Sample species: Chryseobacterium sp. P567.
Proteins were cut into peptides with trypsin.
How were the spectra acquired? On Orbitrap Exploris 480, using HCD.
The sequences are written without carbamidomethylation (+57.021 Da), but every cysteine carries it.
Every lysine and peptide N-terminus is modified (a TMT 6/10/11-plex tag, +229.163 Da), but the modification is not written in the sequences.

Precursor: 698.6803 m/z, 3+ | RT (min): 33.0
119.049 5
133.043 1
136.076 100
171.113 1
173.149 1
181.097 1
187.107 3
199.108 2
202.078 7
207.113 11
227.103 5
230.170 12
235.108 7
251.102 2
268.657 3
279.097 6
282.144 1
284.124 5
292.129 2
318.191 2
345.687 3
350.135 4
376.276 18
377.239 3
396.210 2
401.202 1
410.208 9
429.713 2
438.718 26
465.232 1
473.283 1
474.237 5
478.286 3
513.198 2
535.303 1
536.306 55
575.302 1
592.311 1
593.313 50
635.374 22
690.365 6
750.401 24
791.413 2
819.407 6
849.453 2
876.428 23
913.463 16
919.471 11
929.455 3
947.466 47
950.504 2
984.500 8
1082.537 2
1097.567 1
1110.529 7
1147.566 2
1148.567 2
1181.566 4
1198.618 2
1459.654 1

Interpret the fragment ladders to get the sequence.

Precursor m/z 698.6803 at 3+ works out to 2093.019 Da neutral mass.

y series, reading in from the C-terminus, initial value water plus a proton (19.018):
y1 376.276: +357.258 = K(+229.16)
y2 536.306: +160.030 = C(+57.02)
y3 635.374: +99.068 = V
y4 750.401: +115.027 = D
y5 913.463: +163.062 = Y
y6 984.500: +71.037 = A
y7 1147.566: +163.066 = Y
MH+ exceeds the last y ion by 946.46, corresponding to a stretch of undetermined residues

Here is the b series, read from the N-terminus and starting from a proton (1.007):
b1 377.239: +376.232 = F with the terminal +229.16
b2 478.286: +101.047 = T
b3 593.313: +115.027 = D
b4 690.365: +97.052 = P
b5 819.407: +129.042 = E
b6 876.428: +57.021 = G
b7 947.466: +71.038 = A
b8 1110.529: +163.063 = Y
b9 1181.566: +71.037 = A
b11 1459.654: +278.088 = a gap, perhaps D + Y, or M + M(+15.99)
Last b ion to MH+ minus water: 616.36 = a stretch of undetermined residues

Answer: the peptide is FTDPEGAYAYDVCK, with calculated mass 2093.018 Da.

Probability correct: 0.99
Fragment ions: immonium Y 136.076; y2 536.306; b3 593.313; b7 947.466; y4 750.401; b6 876.428; y3 635.374; y1 376.276; y5 913.463; whole tag 230.170; a7 919.471; AY-CO internal 207.113; y6 984.500; b8 1110.529; AY internal 235.108; YD internal 279.097; b5 819.407; b4 690.365; PE internal 227.103; PEG internal 284.124; AYD internal 350.135; b9 1181.566; y2(2+) 268.657; b1 377.239; b2 478.286; b7-H2O 929.455; YD-CO internal 251.102; a8 1082.537; PE-CO internal 199.108; y3(2+) 318.191; a5 791.413; YAYD internal 513.198; y7 isotope 1148.567; y7 1147.566; GAY internal 292.129; b11 1459.654; immonium C(cam) 133.043; b3-H2O 575.302